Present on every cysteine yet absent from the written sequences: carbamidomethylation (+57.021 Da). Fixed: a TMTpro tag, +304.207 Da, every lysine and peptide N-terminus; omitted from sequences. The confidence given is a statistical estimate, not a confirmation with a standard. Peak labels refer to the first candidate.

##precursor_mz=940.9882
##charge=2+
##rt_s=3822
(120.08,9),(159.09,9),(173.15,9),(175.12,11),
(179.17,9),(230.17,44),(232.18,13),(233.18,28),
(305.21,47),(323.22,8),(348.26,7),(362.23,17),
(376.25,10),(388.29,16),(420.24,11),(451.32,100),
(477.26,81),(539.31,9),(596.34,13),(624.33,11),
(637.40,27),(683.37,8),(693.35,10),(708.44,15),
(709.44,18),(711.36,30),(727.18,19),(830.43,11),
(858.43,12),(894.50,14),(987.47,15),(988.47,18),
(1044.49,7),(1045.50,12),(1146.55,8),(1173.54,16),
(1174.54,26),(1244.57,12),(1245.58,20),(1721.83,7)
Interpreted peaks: immonium F (120.08), immonium W (159.09), whole tag (305.21), b1 (362.23), y1 (451.32), b2 (477.26), a3 (596.34), b3 (624.33), y2 (637.40), a4 (683.37), b4-H2O (693.35), y3 (708.44), b4 (711.36), a5 (830.43), b5 (858.43), y5 (894.50), b6 (987.47), b6 isotope (988.47), b7 (1044.49), b8 (1173.54), b9 (1244.57)
Sequences that fit:
* GDFSFEGEAWK (confident, 99%)
PTMs: only the fixed ones
Elemental formula: C75[13C]14H127N15[15N]4O25
Intensity explained: 63%
Protein match: Ribosomal protein S6 kinase (Rps6ka5, D3ZY17)
Location: 672-682
Residues whose order the peaks leave open: none

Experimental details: Taxonomy: Rattus norvegicus. Sample details: material: whole brain. Proteolysis: trypsin. The spectra come from Orbitrap Fusion, and fragmentation was by HCD.